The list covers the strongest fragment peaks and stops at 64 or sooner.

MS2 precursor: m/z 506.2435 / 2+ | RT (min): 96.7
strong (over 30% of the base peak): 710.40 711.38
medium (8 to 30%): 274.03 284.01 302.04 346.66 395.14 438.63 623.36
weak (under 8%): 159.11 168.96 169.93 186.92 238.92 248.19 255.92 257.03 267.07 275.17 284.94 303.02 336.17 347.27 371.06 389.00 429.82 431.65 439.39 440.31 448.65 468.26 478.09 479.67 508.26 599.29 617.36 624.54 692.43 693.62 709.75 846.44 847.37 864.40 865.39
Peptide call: DWSDIFTK [0.99]
Modifications: none; Mass error: +1.5 ppm; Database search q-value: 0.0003; Precursor neutral mass: 1010.472 Da
Peak labels: 159.11 is immonium W, 248.19 is y2, 274.03 is a2, 284.01 is b2-H2O, 302.04 is b2, 346.66 is y6-H2O²⁺, 395.14 is y3, 448.65 is y7²⁺, 623.36 is y5, 624.54 is y5 M+1, 692.43 is y6-H2O, 693.62 is y6-H2O M+1, 710.40 is y6, 711.38 is y6 M+1, 847.37 is b7-H2O, 865.39 is b7

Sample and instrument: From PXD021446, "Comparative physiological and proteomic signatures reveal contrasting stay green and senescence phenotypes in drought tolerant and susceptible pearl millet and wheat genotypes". The study's record names Triticum aestivum and [Pennisetum] glaucum subsp. monodii. Comparative physiological and proteomic study of drought stress responses in drought-tolerant and susceptible genotypes of pearl millet (843-22B, ICTP8203) and wheat (White Fife, TRI 5630). Roots, leaves and seeds were collected from well-watered control and drought-stressed plants with four biological replicates per condition to define stay-green and senescence proteome signatures. Experimental condition: extract: total protein, SDS-PAGE pre-fractionated, in-gel tryptic digest. Protein cleavage by trypsin. How were the spectra acquired? On LTQ Orbitrap Elite, using CID. Fragment tolerance: 0.5 m/z.